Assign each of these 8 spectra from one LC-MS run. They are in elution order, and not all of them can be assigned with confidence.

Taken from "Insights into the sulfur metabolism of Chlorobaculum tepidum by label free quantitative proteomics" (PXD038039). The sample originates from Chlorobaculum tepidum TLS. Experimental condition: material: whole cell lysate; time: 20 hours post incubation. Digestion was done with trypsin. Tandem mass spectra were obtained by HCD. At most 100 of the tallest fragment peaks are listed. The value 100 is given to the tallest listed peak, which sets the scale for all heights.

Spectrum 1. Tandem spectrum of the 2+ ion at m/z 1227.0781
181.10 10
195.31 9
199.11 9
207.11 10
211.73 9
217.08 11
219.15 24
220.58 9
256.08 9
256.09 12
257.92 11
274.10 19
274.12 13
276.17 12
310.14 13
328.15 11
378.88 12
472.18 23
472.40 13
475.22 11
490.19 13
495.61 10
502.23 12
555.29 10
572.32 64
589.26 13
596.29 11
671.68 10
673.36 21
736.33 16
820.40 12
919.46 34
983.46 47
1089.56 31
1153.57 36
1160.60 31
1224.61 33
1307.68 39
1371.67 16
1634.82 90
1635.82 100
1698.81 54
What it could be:
  VFSEGSFPTEFAGIYM(+15.99)TPAQTR as its M+1 isotope (0.90)
Theoretical neutral mass: 2451.1417 Da | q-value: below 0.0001 | Species: Chlorobaculum tepidum
Peak identities: 219.15 (a2), 256.09 (internal SEG-H2O), 274.10 (internal SEG), 276.17 (y2), 310.14 (internal PTE-H2O), 328.15 (internal PTE), 475.22 (internal FPTE), 502.23 (b5-H2O), 555.29 (y5-NH3), 572.32 (y5), 589.26 (b6-H2O), 673.36 (y6), 736.33 (b7-H2O), 820.40 (y7), 919.46 (y8-CH4SO), 983.46 (y8), 1089.56 (y10-CH4SO), 1153.57 (y10), 1160.60 (y11-CH4SO), 1224.61 (y11), 1307.68 (y12-CH4SO), 1371.67 (y12), 1634.82 (y15-CH4SO), 1635.82 (y15-CH4SO iso1), 1698.81 (y15)

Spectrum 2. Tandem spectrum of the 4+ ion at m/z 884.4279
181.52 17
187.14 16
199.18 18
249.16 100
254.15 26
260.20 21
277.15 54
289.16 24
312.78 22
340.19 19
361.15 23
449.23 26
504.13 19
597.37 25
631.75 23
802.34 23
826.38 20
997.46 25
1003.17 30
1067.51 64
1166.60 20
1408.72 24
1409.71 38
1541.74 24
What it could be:
  LYATVYHDDEESFKLWQSETDIEHSHILK as its M+1 isotope (0.60)
Peak identities: 187.14 (y3(2+)), 249.16 (a2), 260.20 (y2), 277.15 (b2), 449.23 (b4), 597.37 (y5), 1408.72 (y12), 1409.71 (y12 iso1)

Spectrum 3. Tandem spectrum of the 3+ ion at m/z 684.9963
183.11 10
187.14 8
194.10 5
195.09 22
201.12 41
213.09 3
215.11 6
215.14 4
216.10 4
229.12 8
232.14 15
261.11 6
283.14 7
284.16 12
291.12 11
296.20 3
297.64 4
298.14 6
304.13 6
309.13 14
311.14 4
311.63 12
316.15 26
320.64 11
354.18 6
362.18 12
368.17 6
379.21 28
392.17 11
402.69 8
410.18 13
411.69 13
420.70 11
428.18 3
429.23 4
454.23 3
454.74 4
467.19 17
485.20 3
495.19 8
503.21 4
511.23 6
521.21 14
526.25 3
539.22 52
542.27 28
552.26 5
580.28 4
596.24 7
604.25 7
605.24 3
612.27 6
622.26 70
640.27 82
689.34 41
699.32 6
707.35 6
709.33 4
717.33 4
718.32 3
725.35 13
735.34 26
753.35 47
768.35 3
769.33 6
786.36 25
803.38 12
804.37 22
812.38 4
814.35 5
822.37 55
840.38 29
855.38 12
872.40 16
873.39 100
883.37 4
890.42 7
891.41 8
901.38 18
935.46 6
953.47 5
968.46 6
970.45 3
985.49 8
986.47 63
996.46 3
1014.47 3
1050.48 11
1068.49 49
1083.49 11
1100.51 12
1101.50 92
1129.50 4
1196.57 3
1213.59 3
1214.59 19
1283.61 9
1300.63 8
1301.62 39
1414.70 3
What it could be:
  HGNTETISLDIS(-18.01)NFYFGR (0.90)
Theoretical neutral mass: 2051.9701 Da | Precursor error: -1.5 ppm | Species: Chlorobaculum tepidum
Peak identities: 183.11 (internal IS(-18.01)), 187.14 (internal TI-CO), 195.09 (b2), 201.12 (internal IS), 215.11 (y2-NH3), 215.14 (internal TI), 216.10 (internal NT), 229.12 (internal LD), 232.14 (y2), 261.11 (b5-H2O(2+)), 283.14 (internal FY-CO), 291.12 (b3-H2O), 298.14 (internal DIS(-18.01)), 309.13 (b3), 311.14 (internal FY), 311.63 (b6-H2O(2+)), 316.15 (internal SLD), 320.64 (b6(2+)), 362.18 (y3-NH3), 368.17 (b7-H2O(2+)), 379.21 (y3), 392.17 (b4-H2O), 410.18 (b4), 411.69 (b8-H2O(2+)), 420.70 (b8(2+)), 429.23 (internal ISLD), 511.23 (a5), 521.21 (b5-H2O), 539.22 (b5), 542.27 (y4), 612.27 (a6), 622.26 (b6-H2O), 640.27 (b6), 689.34 (y5), 725.35 (a7), 735.34 (b7-H2O), 753.35 (b7), 786.36 (y6-NH3), 803.38 (y6), 812.38 (a8), 822.37 (b8-H2O), 840.38 (b8), 855.38 (y7-NH3), 872.40 (y7), 935.46 (b9-H2O), 953.47 (b9), 968.46 (y8-NH3), 985.49 (y8), 1050.48 (b10-H2O), 1068.49 (b10), 1083.49 (y9-NH3), 1100.51 (y9), 1196.57 (y10-NH3), 1213.59 (y10), 1283.61 (y11-NH3), 1300.63 (y11)

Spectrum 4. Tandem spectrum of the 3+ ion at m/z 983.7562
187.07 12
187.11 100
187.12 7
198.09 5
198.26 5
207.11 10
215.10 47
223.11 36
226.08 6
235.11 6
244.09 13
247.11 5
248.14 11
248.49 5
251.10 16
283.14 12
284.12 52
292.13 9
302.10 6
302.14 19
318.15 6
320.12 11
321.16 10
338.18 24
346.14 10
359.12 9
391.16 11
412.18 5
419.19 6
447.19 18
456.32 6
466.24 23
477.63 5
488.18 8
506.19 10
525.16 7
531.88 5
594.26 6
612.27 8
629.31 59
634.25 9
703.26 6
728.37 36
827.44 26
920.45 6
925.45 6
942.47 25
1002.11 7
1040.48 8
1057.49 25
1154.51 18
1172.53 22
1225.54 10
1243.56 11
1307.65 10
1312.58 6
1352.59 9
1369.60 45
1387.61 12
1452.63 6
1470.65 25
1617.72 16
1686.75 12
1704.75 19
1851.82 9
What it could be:
  DVSYFGDADQFSFTGS(-18.01)ADDDVVYQYR (0.75)
  DVSYFGDADQFSFTGSAD(-18.01)DDVVYQYR (0.15)
Species: Chlorobaculum tepidum
Peak identities (top candidate): 187.07 (internal DA), 187.11 (a2), 198.09 (internal GS(-18.01)A), 207.11 (internal FS-CO), 215.10 (b2), 223.11 (internal SY-CO), 235.11 (internal FS), 244.09 (internal DQ), 251.10 (internal SY), 284.12 (b3-H2O), 292.13 (internal YQ), 302.10 (internal DAD), 302.14 (b3), 320.12 (internal FGD), 321.16 (y2-NH3), 338.18 (y2), 359.12 (internal GDAD), 391.16 (internal DQF), 447.19 (b4-H2O), 466.24 (y3), 594.26 (b5-H2O), 612.27 (b5), 629.31 (y4), 728.37 (y5), 827.44 (y6), 925.45 (y7-NH3), 942.47 (y7), 1040.48 (y8-NH3), 1057.49 (y8), 1154.51 (y9-H2O), 1172.53 (y9), 1243.56 (y10), 1312.58 (y11), 1369.60 (y12), 1470.65 (y13), 1617.72 (y14), 1686.75 (y15-H2O), 1704.75 (y15), 1851.82 (y16)

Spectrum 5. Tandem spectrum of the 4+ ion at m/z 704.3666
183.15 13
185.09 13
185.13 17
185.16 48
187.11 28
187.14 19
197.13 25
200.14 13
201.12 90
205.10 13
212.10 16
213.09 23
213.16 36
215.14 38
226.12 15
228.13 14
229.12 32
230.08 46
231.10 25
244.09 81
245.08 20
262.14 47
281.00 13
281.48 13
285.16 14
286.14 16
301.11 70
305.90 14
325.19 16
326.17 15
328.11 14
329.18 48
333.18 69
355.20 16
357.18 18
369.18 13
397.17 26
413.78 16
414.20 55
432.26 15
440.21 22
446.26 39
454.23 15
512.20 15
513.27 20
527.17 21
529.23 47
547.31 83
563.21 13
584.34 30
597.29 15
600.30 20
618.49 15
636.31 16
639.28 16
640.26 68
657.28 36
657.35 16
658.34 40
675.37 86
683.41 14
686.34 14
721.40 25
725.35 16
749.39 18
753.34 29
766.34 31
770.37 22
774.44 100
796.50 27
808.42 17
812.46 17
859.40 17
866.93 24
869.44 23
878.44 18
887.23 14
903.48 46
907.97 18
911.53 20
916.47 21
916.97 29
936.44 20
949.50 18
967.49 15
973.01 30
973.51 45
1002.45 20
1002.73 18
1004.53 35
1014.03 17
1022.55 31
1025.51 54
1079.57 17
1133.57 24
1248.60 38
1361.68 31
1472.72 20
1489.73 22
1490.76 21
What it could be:
  GADIDNAIVIVDKQLDETEVQTLADK as its M+1 isotope (0.99)
Theoretical neutral mass: 2812.4342 Da | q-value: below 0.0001 | Species: Chlorobaculum tepidum
Peak identities: 185.13 (internal AI), 185.16 (internal IV-CO), 187.14 (internal TL-CO), 197.13 (internal TL-H2O), 200.14 (internal VQ-CO), 201.12 (internal DI-CO), 213.09 (internal ET-H2O), 213.16 (internal IV), 215.14 (internal TL), 228.13 (internal VQ), 229.12 (internal DI), 230.08 (internal DN), 231.10 (internal ET), 244.09 (b3), 245.08 (internal DE), 262.14 (y2), 301.11 (internal DNA), 329.18 (y6-H2O(2+)), 333.18 (y3), 357.18 (b4), 414.20 (internal IDNA), 446.26 (y4), 547.31 (y5), 639.28 (b7-H2O), 640.26 (b7-NH3), 657.28 (b7), 657.35 (y6-H2O), 658.34 (y6-NH3), 675.37 (y6), 753.34 (b8-NH3), 770.37 (b8), 774.44 (y7), 866.93 (y15(2+)), 869.44 (b9), 903.48 (y8), 916.47 (y16(2+)), 916.97 (y16(2+) iso1), 973.01 (y17(2+)), 973.51 (y17(2+) iso1), 1004.53 (y9), 1014.03 (y18-NH3(2+)), 1022.55 (y18(2+)), 1133.57 (y10), 1248.60 (y11), 1361.68 (y12), 1472.72 (y13-NH3), 1489.73 (y13)

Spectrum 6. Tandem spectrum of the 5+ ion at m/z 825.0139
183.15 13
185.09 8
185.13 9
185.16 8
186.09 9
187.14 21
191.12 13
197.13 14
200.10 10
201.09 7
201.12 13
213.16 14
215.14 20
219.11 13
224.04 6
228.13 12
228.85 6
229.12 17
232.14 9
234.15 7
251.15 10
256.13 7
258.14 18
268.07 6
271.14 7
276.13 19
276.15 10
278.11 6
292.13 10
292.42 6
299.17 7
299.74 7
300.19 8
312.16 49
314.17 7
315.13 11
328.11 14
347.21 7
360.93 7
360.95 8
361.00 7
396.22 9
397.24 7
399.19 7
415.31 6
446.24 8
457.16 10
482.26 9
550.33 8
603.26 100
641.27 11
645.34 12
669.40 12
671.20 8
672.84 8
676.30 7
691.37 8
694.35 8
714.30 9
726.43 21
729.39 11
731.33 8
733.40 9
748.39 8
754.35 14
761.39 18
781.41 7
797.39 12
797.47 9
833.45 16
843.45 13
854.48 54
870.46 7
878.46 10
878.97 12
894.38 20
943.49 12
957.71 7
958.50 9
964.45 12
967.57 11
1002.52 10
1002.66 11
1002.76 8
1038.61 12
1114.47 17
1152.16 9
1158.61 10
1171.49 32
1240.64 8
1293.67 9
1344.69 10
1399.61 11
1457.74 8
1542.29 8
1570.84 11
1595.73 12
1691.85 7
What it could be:
  FAGVAQALAEKEELINAELIAAQGSPVDIGGYYQPDDEK as its M+1 isotope (0.70)
  FAGVAQALAEKEELIN(+0.98)AELIAAQGSPVDIGGYYQPDDEK (0.20)
Species: Chlorobaculum tepidum
Peak identities (top candidate): 191.12 (a2), 219.11 (b2), 228.13 (internal AGV), 258.14 (y2-H2O), 271.14 (internal AQA), 276.13 (b3), 276.15 (y2), 278.11 (internal GGY), 299.17 (internal VAQ), 312.16 (internal PVD), 314.17 (internal LAE), 315.13 (internal NAE), 328.11 (internal PDD), 399.19 (internal SPVD), 446.24 (b5), 457.16 (internal PDDE), 482.26 (internal PVDIG), 603.26 (y5), 645.34 (b7), 672.84 (b13(2+)), 714.30 (y6-NH3), 729.39 (b14(2+)), 731.33 (y6), 878.46 (b17(2+)), 878.97 (b17(2+) iso1), 894.38 (y7), 958.50 (b10), 1114.47 (y9), 1171.49 (y10), 1344.69 (b13), 1399.61 (y12), 1457.74 (b14), 1570.84 (b15), 1595.73 (y14)

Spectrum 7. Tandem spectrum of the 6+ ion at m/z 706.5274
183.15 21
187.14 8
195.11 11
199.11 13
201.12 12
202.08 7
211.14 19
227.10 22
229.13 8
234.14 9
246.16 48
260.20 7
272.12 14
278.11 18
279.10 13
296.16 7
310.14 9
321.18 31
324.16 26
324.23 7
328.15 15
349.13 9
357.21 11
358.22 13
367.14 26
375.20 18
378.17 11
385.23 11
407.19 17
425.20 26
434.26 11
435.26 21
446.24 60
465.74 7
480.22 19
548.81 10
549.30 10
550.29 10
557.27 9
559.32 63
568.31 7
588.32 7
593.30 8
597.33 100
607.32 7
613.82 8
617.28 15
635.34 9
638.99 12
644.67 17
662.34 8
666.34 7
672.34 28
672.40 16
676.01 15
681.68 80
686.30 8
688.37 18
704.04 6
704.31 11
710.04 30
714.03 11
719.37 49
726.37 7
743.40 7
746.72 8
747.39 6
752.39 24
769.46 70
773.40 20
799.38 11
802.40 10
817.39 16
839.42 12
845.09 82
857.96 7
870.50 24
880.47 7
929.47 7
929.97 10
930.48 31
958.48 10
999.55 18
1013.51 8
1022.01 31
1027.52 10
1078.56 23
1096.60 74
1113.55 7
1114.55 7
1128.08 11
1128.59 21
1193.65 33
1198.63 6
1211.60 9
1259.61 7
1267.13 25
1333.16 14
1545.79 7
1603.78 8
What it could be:
  NDHIHSILPTGHGLLHDGQIVYDMVYNPPETPLLAEAR as its M+1 isotope (0.98)
Theoretical neutral mass: 4232.1113 Da | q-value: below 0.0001 | Species: Chlorobaculum tepidum
Peak identities: 183.15 (internal LP-CO), 195.11 (internal PP), 199.11 (internal PT), 201.12 (internal SI), 202.08 (a2), 211.14 (internal LP), 227.10 (internal PE), 229.13 (y2-NH3), 246.16 (y2), 272.12 (internal AEA), 278.11 (internal YN), 279.10 (internal YD), 310.14 (internal PET-H2O), 324.16 (internal PPE), 324.23 (internal ILP), 328.15 (internal PET), 349.13 (b3-H2O), 367.14 (b3), 375.20 (y3), 378.17 (internal VYD), 385.23 (y7(2+)), 425.20 (internal PPET), 446.24 (y4), 465.74 (b8(2+)), 480.22 (b4), 548.81 (y10(2+)), 559.32 (y5), 588.32 (y11-H2O(2+)), 593.30 (b11(2+)), 597.33 (y11(2+)), 617.28 (b5), 635.34 (internal PPETPL), 638.99 (b18(3+)), 672.40 (y6), 681.68 (b19(3+)), 686.30 (b6-H2O), 704.31 (b6), 719.37 (b20(3+)), 752.39 (b21(3+)), 769.46 (y7), 799.38 (b7-H2O), 817.39 (b7), 845.09 (b23(3+)), 870.50 (y8), 929.47 (b17(2+)), 929.97 (b17(2+) iso1), 930.48 (b8), 999.55 (y9), 1022.01 (b19(2+)), 1027.52 (b9), 1078.56 (b20(2+)), 1096.60 (y10), 1128.08 (b21(2+)), 1128.59 (b10), 1193.65 (y11), 1267.13 (b23(2+))

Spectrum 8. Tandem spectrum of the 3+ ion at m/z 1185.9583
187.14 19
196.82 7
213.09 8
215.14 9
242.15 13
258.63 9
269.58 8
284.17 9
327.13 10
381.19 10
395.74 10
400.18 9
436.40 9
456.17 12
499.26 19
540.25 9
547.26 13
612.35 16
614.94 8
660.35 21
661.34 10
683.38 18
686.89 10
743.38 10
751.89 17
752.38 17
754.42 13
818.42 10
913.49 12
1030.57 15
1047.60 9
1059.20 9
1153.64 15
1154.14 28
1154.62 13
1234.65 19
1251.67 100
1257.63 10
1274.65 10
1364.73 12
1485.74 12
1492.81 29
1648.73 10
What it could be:
  QIGQHIASIVEDGATLQMGIGAIPDATLAALTNHK as its M+1 isotope (0.85)
Theoretical neutral mass: 3553.8563 Da | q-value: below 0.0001 | Species: Chlorobaculum tepidum
Peak identities: 187.14 (internal TL-CO), 213.09 (internal PD), 215.14 (internal TL), 242.15 (b2), 284.17 (y2), 381.19 (y3-NH3), 499.26 (y4), 547.26 (b5-NH3), 612.35 (y5), 660.35 (b6-NH3), 683.38 (y6), 751.89 (b15-H2O(2+)), 752.38 (b15-H2O(2+) iso1), 754.42 (y7), 818.42 (b8-NH3), 1030.57 (b10-NH3), 1047.60 (b10), 1154.62 (y11), 1234.65 (y12-NH3), 1251.67 (y12), 1274.65 (b12-NH3), 1492.81 (y15)